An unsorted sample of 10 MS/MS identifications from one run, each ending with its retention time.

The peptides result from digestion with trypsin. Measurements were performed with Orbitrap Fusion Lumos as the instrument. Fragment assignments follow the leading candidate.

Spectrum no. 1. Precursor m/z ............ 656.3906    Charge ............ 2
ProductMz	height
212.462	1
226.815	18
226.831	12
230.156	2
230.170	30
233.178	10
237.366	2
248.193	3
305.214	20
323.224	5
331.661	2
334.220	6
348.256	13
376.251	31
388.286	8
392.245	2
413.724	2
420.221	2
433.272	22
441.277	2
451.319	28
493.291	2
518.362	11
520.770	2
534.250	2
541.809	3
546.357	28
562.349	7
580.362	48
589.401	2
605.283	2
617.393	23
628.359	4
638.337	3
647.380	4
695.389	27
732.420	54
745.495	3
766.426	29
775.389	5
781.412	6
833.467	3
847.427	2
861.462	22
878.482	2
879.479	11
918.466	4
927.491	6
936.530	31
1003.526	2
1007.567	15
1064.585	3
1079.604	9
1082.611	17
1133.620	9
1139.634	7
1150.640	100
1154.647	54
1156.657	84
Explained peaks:
305.214: cleaved tag
348.256: a1
376.251: b1
433.272: b2
451.319: y1
518.362: a3
546.357: b3
562.349: y2-H2O
580.362: y2
589.401: a4
617.393: b4
647.380: parent-H2O^2
695.389: y3
732.420: b5
766.426: y4
833.467: a6
861.462: b6
936.530: y6
Likeliest peptide: [TMTpro]-AGLADEK[TMTpro] (near certain, 99%)
Retention time: 46.1 min

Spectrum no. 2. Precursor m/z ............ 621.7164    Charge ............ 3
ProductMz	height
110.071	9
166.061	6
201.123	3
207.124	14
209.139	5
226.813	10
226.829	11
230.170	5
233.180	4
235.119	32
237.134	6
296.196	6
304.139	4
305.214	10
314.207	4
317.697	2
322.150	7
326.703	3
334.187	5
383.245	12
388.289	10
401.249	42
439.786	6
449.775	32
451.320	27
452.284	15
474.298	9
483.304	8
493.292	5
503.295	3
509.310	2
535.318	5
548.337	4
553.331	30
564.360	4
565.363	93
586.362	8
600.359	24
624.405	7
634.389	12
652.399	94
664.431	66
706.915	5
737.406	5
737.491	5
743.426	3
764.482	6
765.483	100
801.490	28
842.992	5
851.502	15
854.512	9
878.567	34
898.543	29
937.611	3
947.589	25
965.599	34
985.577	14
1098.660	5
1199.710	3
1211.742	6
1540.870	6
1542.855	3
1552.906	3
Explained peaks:
110.071: imm H
201.123: internal TV
207.124: internal PH-CO
209.139: internal HV-CO
235.119: internal PH
237.134: internal HV
296.196: internal TVL-H2O
304.139: internal SPH-H2O
305.214: cleaved tag
314.207: internal TVL
322.150: internal SPH
334.187: internal PHV
401.249: y4^2
449.775: y5^2
451.320: y1
452.284: b1
493.292: y6^2
535.318: b2-H2O
548.337: y2-NH3
553.331: b2
565.363: y2
600.359: b8^2
624.405: a3
634.389: b3-H2O
652.399: b3
664.431: y3
706.915: b10^2
737.491: a4
765.483: b4
801.490: y4
878.567: b5
898.543: y5
937.611: a6
947.589: b6-H2O
965.599: b6
985.577: y6
1098.660: y7
1199.710: b8
1211.742: y8
Likeliest peptide: [TMTpro]-FTVLISPHVNK[TMTpro] (near certain, 99%)
Retention time: 74.6 min

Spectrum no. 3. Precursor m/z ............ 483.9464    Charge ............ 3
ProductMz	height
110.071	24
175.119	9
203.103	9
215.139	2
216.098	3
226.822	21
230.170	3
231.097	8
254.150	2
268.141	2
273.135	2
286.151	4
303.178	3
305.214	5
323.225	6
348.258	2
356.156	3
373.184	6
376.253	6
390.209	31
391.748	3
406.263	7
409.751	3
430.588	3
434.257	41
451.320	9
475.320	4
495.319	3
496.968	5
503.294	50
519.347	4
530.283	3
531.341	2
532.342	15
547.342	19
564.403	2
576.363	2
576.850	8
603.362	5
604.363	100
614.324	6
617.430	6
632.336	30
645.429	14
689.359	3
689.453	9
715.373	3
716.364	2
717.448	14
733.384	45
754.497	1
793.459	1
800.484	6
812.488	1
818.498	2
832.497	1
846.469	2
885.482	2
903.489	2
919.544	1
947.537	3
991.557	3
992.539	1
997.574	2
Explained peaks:
175.119: y1
203.103: internal TE-CO
215.139: internal IT
216.098: internal SQ
231.097: internal TE
286.151: y2-NH3
303.178: y2
305.214: cleaved tag
373.184: y3-NH3
390.209: y3
406.263: a1
434.257: b1
503.294: y4
519.347: a2
547.342: b2
576.363: a3
604.363: b3
614.324: y5-H2O
632.336: y5
689.453: a4
715.373: y6-H2O
716.364: y6-NH3
717.448: b4
733.384: y6
800.484: b5-H2O
818.498: b5
846.469: y7
885.482: y8-H2O
903.489: y8
919.544: a6
947.537: b6
Likeliest peptide: [TMTpro]-EIGITELSQR (near certain, 99%)
Retention time: 61.5 min

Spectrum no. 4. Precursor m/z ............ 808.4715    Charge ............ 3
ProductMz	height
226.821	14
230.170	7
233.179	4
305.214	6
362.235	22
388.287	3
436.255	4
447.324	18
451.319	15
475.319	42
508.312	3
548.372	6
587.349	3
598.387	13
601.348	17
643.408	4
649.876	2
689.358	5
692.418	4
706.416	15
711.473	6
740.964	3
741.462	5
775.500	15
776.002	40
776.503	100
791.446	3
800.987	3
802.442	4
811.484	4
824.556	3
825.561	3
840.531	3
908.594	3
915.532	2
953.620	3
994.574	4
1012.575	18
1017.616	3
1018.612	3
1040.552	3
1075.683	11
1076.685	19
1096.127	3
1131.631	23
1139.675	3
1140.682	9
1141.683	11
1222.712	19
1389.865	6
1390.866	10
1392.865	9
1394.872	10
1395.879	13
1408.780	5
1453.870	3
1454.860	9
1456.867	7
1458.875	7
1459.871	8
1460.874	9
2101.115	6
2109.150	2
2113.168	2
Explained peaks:
305.214: cleaved tag
436.255: b1
508.312: b3^2
601.348: b5^2
649.876: b6^2
689.358: y6
706.416: b7^2
802.442: y7
811.484: b9^2
915.532: y8
994.574: y15^2
1012.575: y9
1222.712: y11
1408.780: y13
Likeliest peptide: [TMTpro]-MFK[TMTpro]GEPLPLLSQVAER (near certain, 99%)
Retention time: 85.2 min

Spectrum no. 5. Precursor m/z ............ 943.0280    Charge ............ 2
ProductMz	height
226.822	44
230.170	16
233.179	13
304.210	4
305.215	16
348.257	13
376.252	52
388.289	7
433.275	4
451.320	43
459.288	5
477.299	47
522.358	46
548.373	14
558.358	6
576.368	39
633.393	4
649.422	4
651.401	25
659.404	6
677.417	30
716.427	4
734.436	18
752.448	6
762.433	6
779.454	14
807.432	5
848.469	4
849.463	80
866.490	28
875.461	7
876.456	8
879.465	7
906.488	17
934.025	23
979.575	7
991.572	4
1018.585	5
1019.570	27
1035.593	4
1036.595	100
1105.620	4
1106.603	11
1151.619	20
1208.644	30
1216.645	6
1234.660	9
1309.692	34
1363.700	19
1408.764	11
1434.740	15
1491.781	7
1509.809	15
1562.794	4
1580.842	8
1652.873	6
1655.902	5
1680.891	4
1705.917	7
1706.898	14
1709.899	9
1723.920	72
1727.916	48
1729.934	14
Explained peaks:
305.215: cleaved tag
348.257: a1
376.252: b1
451.320: y1
459.288: b2-H2O
477.299: b2
522.358: y2
548.373: a3
558.358: b3-H2O
576.368: b3
633.393: y3-H2O
649.422: a4
651.401: y3
659.404: b4-H2O
677.417: b4
716.427: b5-H2O
734.436: b5
762.433: y4-NH3
779.454: y4
849.463: b6
866.490: y5
906.488: b7
934.025: parent-H2O^2
979.575: y6
991.572: a8
1018.585: y7-H2O
1019.570: b8
1036.595: y7
1106.603: b9
1151.619: y8
1208.644: y9
1216.645: b10-H2O
1234.660: b10
1309.692: y10
1363.700: b11
1408.764: y11
1434.740: b12
1509.809: y12
Likeliest peptide: [TMTpro]-ATVTGDGLSQEAK[TMTpro] (near certain, 99%)
Retention time: 50.2 min

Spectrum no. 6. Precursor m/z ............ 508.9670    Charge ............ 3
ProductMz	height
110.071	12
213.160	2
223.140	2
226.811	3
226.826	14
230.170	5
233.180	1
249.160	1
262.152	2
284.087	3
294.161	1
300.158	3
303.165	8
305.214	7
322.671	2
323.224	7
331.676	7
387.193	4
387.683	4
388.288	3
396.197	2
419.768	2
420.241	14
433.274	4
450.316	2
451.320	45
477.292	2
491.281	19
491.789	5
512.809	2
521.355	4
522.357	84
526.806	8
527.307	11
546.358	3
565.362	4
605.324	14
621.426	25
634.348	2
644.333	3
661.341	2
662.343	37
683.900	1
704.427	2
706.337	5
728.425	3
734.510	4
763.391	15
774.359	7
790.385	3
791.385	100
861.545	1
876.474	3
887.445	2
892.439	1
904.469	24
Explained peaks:
213.160: internal LV
300.158: internal GEL
305.214: cleaved tag
420.241: b1
451.320: y1
491.281: b2
522.357: y2
605.324: b3
621.426: y3
634.348: a4
644.333: b4-H2O
662.343: b4
734.510: y4
763.391: a5
774.359: b5-NH3
791.385: b5
876.474: a6
887.445: b6-NH3
904.469: b6
Likeliest peptide: [TMTpro]-DANGELVAK[TMTpro] (near certain, 99%)
Retention time: 50.2 min

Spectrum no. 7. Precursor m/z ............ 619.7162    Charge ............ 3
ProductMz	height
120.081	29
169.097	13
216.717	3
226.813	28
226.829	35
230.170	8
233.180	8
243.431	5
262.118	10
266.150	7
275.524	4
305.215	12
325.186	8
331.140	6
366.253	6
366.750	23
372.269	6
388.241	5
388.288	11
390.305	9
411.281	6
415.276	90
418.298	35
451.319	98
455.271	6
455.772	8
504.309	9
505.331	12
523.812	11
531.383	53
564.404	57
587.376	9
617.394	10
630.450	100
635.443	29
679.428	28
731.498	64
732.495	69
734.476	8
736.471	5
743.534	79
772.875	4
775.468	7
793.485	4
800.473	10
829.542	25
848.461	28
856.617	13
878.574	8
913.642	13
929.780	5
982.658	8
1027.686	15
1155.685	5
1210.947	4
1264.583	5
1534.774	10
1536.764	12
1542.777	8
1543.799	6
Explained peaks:
120.081: imm F
305.215: cleaved tag
390.305: a1
418.298: b1
451.319: y1
505.331: b2
564.404: y2
679.428: y3
731.498: b4
878.574: b5
Likeliest peptide: [TMTpro]-LSLIFNSVDIK[TMTpro] (near certain, 99%)
Probably co-isolated: [TMTpro]-LLVILGNPPALK[TMTpro] (3+), giving b2 531.383, b3 630.450, y3 635.443, y4 732.495, b4 743.534, y5 829.542, b5 856.617, b6 913.642, b7 1027.686
Retention time: 90.9 min

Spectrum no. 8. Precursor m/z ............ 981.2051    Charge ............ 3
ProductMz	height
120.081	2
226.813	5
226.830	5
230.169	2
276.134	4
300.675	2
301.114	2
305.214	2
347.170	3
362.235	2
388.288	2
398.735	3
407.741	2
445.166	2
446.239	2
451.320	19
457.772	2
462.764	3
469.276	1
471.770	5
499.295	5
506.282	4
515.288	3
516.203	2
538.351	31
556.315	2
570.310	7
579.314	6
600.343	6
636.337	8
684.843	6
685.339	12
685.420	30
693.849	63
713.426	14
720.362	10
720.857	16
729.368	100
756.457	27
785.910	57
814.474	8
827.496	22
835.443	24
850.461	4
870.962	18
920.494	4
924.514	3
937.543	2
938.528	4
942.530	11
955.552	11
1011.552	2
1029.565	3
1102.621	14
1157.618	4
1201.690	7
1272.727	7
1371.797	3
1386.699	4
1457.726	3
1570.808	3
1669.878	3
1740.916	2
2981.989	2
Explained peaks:
120.081: imm F
276.134: internal FQ
300.675: b3^2
301.114: internal NDA
305.214: cleaved tag
347.170: internal FQA
362.235: b1
398.735: b5-H2O^2
407.741: b5^2
445.166: internal SQND
446.239: internal AVFQ
451.320: y1
462.764: b6-H2O^2
469.276: y6-H2O^2
471.770: b6^2
499.295: b2
506.282: b7-H2O^2
515.288: b7^2
538.351: y2
570.310: b8-H2O^2
579.314: b8^2
600.343: b3
636.337: b9^2
684.843: b10-H2O^2
685.339: b10-NH3^2
685.420: y3
693.849: b10^2
713.426: b4
720.362: b11-H2O^2
720.857: b11-NH3^2
729.368: b11^2
756.457: y4
785.910: b12^2
814.474: b5
827.496: y5
835.443: b13^2
870.962: b14^2
920.494: b15^2
924.514: b6-H2O
937.543: y6-H2O
938.528: y6-NH3
942.530: b6
955.552: y6
1011.552: b7-H2O
1029.565: b7
1102.621: y7
1157.618: b8
1201.690: y8
1272.727: y9
1371.797: y10
1386.699: b10
1457.726: b11
1570.808: b12
1669.878: b13
1740.916: b14
Likeliest peptide: [TMTpro]-GHTLTQSQNDALVAVFQAAFSK[TMTpro] (near certain, 99%)
Retention time: 89.8 min

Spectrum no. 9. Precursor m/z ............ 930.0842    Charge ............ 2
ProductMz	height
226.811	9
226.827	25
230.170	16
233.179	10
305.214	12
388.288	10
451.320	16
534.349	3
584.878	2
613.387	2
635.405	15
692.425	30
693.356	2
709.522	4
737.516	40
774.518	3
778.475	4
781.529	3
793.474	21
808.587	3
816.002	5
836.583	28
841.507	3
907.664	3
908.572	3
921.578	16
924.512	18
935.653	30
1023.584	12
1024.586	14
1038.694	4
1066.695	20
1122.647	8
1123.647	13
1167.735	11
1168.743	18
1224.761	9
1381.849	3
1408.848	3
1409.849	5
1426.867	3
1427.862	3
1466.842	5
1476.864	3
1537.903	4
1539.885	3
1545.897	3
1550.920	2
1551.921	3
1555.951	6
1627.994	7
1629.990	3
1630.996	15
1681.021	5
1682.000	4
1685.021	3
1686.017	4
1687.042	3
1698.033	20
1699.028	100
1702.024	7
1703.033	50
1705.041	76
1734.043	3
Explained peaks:
305.214: cleaved tag
451.320: y1
635.405: y3
692.425: y4
709.522: a1
737.516: b1
793.474: y5
808.587: a2
836.583: b2
907.664: a3
921.578: parent-NH3^2
924.512: y6
935.653: b3
1023.584: y7
1024.586: y7 isotope
1038.694: a4
1066.695: b4
1122.647: y8
1167.735: b5
1224.761: b6
1408.848: b8
Likeliest peptide: [TMTpro]-K[TMTpro]VVMTGPSK[TMTpro] (near certain, 99%)
Retention time: 51.9 min

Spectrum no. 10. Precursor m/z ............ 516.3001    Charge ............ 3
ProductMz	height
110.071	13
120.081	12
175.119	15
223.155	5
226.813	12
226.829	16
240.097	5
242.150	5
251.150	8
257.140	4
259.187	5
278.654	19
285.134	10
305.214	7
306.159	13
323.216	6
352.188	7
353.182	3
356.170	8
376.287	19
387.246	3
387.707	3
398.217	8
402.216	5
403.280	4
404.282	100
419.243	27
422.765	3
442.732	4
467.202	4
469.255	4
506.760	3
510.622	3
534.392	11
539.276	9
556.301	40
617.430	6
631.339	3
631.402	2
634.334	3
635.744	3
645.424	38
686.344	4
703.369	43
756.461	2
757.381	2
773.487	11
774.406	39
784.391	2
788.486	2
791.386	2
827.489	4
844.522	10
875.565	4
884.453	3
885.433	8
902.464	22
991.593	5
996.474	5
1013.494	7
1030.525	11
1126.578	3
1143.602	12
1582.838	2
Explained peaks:
110.071: imm H
120.081: imm F
175.119: y1
223.155: internal HL-CO
242.150: internal LQ
251.150: internal HL
257.140: internal FH-CO
278.654: y4^2
285.134: internal FH
305.214: cleaved tag
306.159: y2
352.188: y5^2
356.170: internal AFH
376.287: a1
387.707: y6^2
398.217: internal FHL
402.216: y3-NH3
404.282: b1
419.243: y3
469.255: internal AFHL
510.622: parent-NH3^3
539.276: y4-NH3
556.301: y4
617.430: a3
645.424: b3
686.344: y5-NH3
703.369: y5
756.461: b4-NH3
757.381: y6-NH3
773.487: b4
774.406: y6
827.489: b5-NH3
844.522: b5
885.433: y7-NH3
902.464: y7
991.593: b6
1013.494: y8-NH3
1030.525: y8
1126.578: y9-NH3
1143.602: y9
Likeliest peptide: [TMTpro]-VLQQAFHLMR (near certain, 99%)
Retention time: 78.8 min